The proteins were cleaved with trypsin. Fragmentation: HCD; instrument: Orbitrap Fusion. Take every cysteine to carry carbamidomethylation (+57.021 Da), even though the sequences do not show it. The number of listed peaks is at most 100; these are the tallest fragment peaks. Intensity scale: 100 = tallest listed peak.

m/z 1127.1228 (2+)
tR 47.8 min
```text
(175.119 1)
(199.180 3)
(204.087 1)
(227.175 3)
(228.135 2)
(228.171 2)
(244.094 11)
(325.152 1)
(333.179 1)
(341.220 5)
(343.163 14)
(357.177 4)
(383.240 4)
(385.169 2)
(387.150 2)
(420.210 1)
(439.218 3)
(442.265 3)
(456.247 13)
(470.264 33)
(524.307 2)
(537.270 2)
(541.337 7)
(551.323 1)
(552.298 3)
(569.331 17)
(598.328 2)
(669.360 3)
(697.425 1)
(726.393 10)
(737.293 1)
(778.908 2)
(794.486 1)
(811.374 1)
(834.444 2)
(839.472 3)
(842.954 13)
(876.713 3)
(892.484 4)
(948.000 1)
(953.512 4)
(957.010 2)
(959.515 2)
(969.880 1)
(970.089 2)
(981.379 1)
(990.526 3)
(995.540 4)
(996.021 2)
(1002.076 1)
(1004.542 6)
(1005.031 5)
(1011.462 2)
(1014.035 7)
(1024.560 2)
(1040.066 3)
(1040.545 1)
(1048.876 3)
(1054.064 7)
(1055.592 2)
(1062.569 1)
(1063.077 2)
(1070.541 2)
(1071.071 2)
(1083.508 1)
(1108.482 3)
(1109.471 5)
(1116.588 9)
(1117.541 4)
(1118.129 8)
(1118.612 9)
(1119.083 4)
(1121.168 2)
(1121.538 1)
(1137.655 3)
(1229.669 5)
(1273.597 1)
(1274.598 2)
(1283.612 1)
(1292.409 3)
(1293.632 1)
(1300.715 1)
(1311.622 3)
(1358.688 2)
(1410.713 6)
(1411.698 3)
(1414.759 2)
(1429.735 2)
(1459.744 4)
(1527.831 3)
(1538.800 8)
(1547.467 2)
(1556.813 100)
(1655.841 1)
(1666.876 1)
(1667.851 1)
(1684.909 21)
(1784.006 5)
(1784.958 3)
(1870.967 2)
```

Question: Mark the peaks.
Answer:
- 383.240: y3 +HVK
- 598.328: y5 +QS
- 669.360: y6 +A
- 726.393: y7 +G
- 839.472: y8 +L
- 953.512: y9 +N
- 1116.588: y10 +Y
- 1229.669: y11 +I
- 1358.688: y12 +E
- 1459.744: y13 +T
- 1556.813: y14 +P
- 778.908: y14(2+)
- 1684.909: y15 +K
- 842.954: y15(2+)
- 957.010: y17(2+) +EV
- 1014.035: y18(2+) +N
- 227.175: b2 +II
- 341.220: b3 +N
- 470.264: b4 +E
- 569.331: b5 +V
- 697.425: b6 +K
- 794.486: b7 +P
- 1024.560: b9 +TE
- 1137.655: b10 +I
- 1300.715: b11 +Y
- 1414.759: b12 +N
- 1527.831: b13 +L
- 892.484: b16(2+) +GAQ
- 1870.967: b17 +S
- 1004.542: b18(2+) +H
- 1054.064: b19(2+) +V
- 228.171: y2-18
- 1538.800: y14-18
- 1666.876: y15-18
- 1667.851: y15-17
- 834.444: y15-17(2+)
- 948.000: y17-18(2+)
- 1005.031: y18-18(2+)
- 551.323: b5-18
- 552.298: b5-17
- 995.540: b18-18(2+)
- 996.021: b18-17(2+)
- 199.180: a2
- 442.265: a4
- 541.337: a5
- 1118.129: p-18(2+)
- 1118.612: p-17(2+)
- 228.135: int IN
- 244.094: int NE
- 325.152: int NEV-18
- 343.163: int NEV
- 357.177: int INE
- 456.247: int INEV

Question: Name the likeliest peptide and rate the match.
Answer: IINEVKPTEIYNLGAQSHVK (firm, 99%)

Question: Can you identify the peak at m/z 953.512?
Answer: The signal at m/z 953.512 corresponds to y9, namely the last 9 residues (NLGAQSHVK), charge 1+.

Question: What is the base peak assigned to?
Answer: The signal at m/z 1556.813 corresponds to y14, namely the last 14 residues (PTEIYNLGAQSHVK), charge 1+.

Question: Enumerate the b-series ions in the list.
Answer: b2, b3, b4, b5, b6, b7, b9, b10, b11, b12, b13, b16, b17, b18 and b19.

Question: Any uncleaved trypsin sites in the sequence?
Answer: No missed cleavages.